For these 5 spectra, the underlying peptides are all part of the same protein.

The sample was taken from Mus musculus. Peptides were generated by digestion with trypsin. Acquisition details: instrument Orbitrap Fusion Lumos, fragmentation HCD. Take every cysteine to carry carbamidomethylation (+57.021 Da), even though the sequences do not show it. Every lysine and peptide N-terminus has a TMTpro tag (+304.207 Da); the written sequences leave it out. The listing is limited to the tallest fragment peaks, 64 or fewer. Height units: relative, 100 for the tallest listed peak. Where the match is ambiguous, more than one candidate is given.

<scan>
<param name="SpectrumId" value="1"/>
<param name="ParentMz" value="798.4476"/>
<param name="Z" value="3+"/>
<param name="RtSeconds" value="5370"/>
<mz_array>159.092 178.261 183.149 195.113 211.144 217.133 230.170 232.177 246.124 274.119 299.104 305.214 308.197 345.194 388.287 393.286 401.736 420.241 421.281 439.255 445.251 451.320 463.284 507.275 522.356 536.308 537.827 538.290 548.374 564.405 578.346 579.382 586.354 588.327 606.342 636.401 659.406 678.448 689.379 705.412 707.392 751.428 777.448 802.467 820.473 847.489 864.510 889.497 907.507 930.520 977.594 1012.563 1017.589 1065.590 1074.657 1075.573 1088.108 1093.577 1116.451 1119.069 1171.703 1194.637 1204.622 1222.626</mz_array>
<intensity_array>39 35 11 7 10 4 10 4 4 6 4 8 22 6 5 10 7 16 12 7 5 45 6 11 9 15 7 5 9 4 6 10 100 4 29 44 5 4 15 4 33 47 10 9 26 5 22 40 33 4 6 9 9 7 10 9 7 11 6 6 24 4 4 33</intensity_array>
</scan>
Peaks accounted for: immonium W (159.092), internal PL-28 (183.149), internal PP (195.113), internal PL (211.144), internal SW-28 (246.124), internal SW (274.119), whole tag (305.214), internal PPL (308.197), b1 (420.241), internal PPLI (421.281), internal PLID (439.255), y1 (451.320), b2 (507.275), y2 (522.356), internal PPLID (536.308), y8^2 (537.827), a3 (578.346), y3 (579.382), y9^2 (586.354), b3-18 (588.327), b3 (606.342), y4 (636.401), b4-18 (689.379), b4 (707.392), y5 (751.428), b5-18 (802.467), b5 (820.473), y6-17 (847.489), y6 (864.510), b6-18 (889.497), b6 (907.507), y7 (977.594), a7 (1065.590), y8 (1074.657), b7-18 (1075.573), b7 (1093.577), y9 (1171.703), a8 (1194.637), b8-18 (1204.622), b8 (1222.626)
Candidate peptides:
#1 DSVTLSWEPPLIDGGAK [99%]

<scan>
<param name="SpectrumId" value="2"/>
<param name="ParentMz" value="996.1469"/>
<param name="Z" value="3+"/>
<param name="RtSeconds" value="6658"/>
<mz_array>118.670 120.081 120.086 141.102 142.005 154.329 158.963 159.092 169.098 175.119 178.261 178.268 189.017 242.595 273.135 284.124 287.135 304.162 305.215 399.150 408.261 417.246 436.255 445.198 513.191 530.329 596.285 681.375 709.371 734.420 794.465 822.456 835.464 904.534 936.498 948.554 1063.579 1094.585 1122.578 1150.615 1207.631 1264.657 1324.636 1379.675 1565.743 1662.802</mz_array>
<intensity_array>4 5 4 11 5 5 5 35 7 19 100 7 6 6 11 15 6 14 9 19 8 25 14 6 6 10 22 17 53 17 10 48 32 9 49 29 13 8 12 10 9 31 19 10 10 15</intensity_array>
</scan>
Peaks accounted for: immonium F (120.081), internal PA-28 (141.102), immonium W (159.092), internal PA (169.098), y1 (175.119), internal DPA (284.124), y2-17 (287.135), y2 (304.162), whole tag (305.215), internal DPAD (399.150), a1 (408.261), y3 (417.246), b1 (436.255), internal PADDGG (513.191), y4 (530.329), b2 (596.285), a3 (681.375), b3 (709.371), y6 (734.420), a4 (794.465), b4 (822.456), y7 (835.464), b5 (936.498), y8 (948.554), y9 (1063.579), a6 (1094.585), b6 (1122.578), y10 (1150.615), y11 (1207.631), y12 (1264.657), b8 (1324.636), y13 (1379.675), y15 (1565.743), y16 (1662.802)
Candidate peptides:
#1 MCLLNWSDPADDGGSDITGFIIER [99%]

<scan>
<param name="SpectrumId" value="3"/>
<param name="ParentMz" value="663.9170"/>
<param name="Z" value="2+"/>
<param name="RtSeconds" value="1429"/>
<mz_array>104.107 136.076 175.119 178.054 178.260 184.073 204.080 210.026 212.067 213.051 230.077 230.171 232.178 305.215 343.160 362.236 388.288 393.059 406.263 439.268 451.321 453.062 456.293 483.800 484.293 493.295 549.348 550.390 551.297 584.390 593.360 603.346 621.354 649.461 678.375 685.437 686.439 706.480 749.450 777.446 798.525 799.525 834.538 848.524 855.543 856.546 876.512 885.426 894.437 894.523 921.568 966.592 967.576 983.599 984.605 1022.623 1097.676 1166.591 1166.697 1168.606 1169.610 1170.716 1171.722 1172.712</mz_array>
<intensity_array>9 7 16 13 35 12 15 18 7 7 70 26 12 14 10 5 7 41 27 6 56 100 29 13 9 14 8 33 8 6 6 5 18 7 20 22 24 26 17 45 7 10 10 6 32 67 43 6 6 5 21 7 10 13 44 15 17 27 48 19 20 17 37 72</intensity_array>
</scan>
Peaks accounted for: whole tag (305.215), b1 (406.263), y1 (451.321), b2 (493.295), y2 (550.390), a3 (593.360), b3-18 (603.346), b3 (621.354), y3 (649.461), b4 (678.375), y4 (706.480), a5 (749.450), b5 (777.446), y5 (834.538), b6 (876.512), y6 (921.568)
Candidate peptides:
#1 TSQGVVK [99%]

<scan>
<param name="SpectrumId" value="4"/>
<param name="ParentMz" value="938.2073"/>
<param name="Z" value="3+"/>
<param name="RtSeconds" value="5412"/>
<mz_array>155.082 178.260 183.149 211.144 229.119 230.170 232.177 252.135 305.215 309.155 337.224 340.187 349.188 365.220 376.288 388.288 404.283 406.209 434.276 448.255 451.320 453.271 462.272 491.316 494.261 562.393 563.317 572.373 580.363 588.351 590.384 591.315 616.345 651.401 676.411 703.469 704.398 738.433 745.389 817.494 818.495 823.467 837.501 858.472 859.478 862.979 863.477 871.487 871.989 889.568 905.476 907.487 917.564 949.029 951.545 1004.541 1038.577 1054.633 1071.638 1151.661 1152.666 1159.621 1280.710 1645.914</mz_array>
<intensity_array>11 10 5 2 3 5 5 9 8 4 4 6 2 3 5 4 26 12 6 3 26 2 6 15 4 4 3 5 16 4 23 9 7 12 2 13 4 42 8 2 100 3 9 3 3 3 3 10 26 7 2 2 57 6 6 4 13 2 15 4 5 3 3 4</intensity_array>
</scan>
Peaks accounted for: internal PG (155.082), internal PI-28 (183.149), internal PI (211.144), internal LD (229.119), internal PGP (252.135), whole tag (305.215), internal GPPG (309.155), internal PIE (340.187), internal PGPP (349.188), internal PGPI (365.220), a1 (376.288), b1 (404.283), internal PGPPG (406.209), y1 (451.320), internal PIEI (453.271), internal PPGPI (462.272), b2 (491.316), internal PGPIE (494.261), a3 (562.393), b3-18 (572.373), y2 (580.363), b3 (590.384), internal PPGPIE (591.315), y3 (651.401), b4 (703.469), y4 (738.433), b5 (818.495), y5 (837.501), y14-17^2 (862.979), y14-17^2 13C (863.477), y14^2 (871.487), a6 (889.568), b6 (917.564), y6 (951.545), y7 (1038.577), b8 (1071.638), y8 (1151.661), y8 13C (1152.666), y9 (1280.710)
Candidate peptides:
#1 VSVLDVPGPPGPIEISNVSAEK [99%]

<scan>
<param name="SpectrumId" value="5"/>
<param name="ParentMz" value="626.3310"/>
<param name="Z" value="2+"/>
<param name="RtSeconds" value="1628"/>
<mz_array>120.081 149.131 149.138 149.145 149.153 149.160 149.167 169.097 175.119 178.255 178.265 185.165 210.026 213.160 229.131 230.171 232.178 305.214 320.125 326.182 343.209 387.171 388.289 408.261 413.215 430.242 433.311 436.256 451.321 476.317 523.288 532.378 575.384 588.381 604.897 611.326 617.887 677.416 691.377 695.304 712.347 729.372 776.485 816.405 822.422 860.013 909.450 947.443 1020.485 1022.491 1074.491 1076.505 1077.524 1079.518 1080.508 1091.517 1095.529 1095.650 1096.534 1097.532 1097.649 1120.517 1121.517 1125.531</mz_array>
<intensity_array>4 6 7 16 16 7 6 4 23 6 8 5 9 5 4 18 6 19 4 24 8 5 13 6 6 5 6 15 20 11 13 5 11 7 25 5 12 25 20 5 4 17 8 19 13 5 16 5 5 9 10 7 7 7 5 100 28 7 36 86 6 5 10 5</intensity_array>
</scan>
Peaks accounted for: y1 (175.119), y2-17 (229.131), whole tag (305.214), y3-17 (326.182), y3 (343.209), internal SPAM (387.171), a1 (408.261), y4-17 (413.215), y4 (430.242), b1 (436.256), b2 (523.288), b4 (691.377), y7-17 (712.347), y7 (729.372), y8 (816.405), b5 (822.422), b6 (909.450)
Candidate peptides:
#1 MSPAMSPAR [99%]

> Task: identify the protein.
Titin (Ttn, A2ASS6).